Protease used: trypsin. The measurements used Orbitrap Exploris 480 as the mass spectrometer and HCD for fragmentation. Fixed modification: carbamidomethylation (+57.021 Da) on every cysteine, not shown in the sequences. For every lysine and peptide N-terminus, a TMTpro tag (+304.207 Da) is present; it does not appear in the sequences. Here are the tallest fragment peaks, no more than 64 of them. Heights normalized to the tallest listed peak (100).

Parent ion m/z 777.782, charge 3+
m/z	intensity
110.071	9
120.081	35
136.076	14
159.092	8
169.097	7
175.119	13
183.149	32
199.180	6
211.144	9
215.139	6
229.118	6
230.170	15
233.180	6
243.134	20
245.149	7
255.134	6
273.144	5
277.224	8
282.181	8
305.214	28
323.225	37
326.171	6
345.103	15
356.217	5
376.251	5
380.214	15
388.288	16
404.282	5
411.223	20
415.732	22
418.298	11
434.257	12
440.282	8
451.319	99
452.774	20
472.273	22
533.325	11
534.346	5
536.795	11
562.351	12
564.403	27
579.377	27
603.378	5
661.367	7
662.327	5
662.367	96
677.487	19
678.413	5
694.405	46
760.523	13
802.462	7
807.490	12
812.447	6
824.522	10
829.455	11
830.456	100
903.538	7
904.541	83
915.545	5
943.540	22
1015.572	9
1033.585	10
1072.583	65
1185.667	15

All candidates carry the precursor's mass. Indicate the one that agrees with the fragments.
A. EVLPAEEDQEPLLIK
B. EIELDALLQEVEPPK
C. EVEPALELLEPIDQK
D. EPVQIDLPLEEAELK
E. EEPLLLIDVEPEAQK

C, that is, EVEPALELLEPIDQK.

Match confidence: secure
Matched peaks: 169.097 (int. PA), 183.149 (int. PI-28), 211.144 (int. PI), 215.139 (int. LE-28), 229.118 (int. VE), 243.134 (int. LE), 282.181 (int. PAL), 305.214 (intact tag), 326.171 (int. VEP), 356.217 (int. LEL), 411.223 (int. EPAL), 434.257 (b1), 451.319 (y1), 452.774 (y5^2), 533.325 (b2), 562.351 (y2-17), 579.377 (y2), 662.367 (b3), 694.405 (y3), 802.462 (a5), 807.490 (y4), 812.447 (b5-18), 830.456 (b5), 904.541 (y5), 915.545 (a6), 943.540 (b6), 1015.572 (y6-18), 1033.585 (y6), 1072.583 (b7), 1185.667 (b8)